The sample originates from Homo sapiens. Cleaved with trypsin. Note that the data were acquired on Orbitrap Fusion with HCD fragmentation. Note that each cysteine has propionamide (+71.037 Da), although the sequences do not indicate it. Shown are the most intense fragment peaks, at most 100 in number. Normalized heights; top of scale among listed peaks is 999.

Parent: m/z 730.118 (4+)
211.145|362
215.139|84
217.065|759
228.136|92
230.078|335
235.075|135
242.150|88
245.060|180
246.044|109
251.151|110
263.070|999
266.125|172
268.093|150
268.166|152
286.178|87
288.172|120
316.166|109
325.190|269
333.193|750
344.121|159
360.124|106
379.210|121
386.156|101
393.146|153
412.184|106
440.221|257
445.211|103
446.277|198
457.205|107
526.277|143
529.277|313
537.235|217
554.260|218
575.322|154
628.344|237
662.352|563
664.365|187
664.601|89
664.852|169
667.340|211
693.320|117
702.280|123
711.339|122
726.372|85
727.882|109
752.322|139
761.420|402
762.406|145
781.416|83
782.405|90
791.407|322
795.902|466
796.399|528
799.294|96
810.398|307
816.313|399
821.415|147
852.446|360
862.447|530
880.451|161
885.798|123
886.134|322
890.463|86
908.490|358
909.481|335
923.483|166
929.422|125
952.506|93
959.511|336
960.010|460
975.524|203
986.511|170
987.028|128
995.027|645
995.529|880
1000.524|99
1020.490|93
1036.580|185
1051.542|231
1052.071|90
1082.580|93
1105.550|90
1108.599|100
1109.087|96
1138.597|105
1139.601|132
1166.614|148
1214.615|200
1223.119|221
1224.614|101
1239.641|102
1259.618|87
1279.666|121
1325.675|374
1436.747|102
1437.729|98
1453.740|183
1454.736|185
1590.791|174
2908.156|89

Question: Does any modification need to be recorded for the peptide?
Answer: Yes, it carries oxidation on M1.

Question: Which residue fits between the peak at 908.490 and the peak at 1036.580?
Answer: They sit 128.090 apart, and that matches lysine (K) (residue mass 128.095).

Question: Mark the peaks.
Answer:
m/z 333.193: y2
m/z 446.277: y3
m/z 575.322: y4
m/z 662.352: y5
m/z 761.420: y6
m/z 908.490: y7
m/z 1036.580: y8
m/z 1325.675: y11
m/z 1453.740: y12
m/z 1590.791: y13
m/z 795.902: y13++
m/z 852.446: y14++
m/z 959.511: y16++
m/z 995.027: y17++
m/z 1108.599: y19++
m/z 1223.119: y21++
m/z 1279.666: y22++
m/z 885.798: y23+++
m/z 664.601: y23++++
m/z 263.070: b2
m/z 360.124: b3
m/z 702.280: b6
m/z 816.313: b7
m/z 316.166: y2-NH3
m/z 986.511: y17-NH3++
m/z 1214.615: y21-NH3++
m/z 245.060: b2-H2O
m/z 752.322: b7-CH4SO
m/z 799.294: b7-NH3
m/z 235.075: a2
m/z 268.166: IAT-H2O internal
m/z 286.178: IAT internal
m/z 325.190: PLN internal
m/z 344.121: NDN internal
m/z 379.210: LHQ internal
m/z 457.205: LNDN internal
m/z 554.260: PLNDN internal
m/z 667.340: PLNDNI internal
m/z 664.852: y23++++ 13C
m/z 796.399: y13++ 13C
m/z 886.134: y23+++ 13C
m/z 960.010: y16++ 13C
m/z 995.529: y17++ 13C
m/z 1454.736: y12 13C

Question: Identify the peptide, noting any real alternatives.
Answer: M[Oxidation]DPLNDNIATLLHQSSDKFVSELWK - very strong, 99%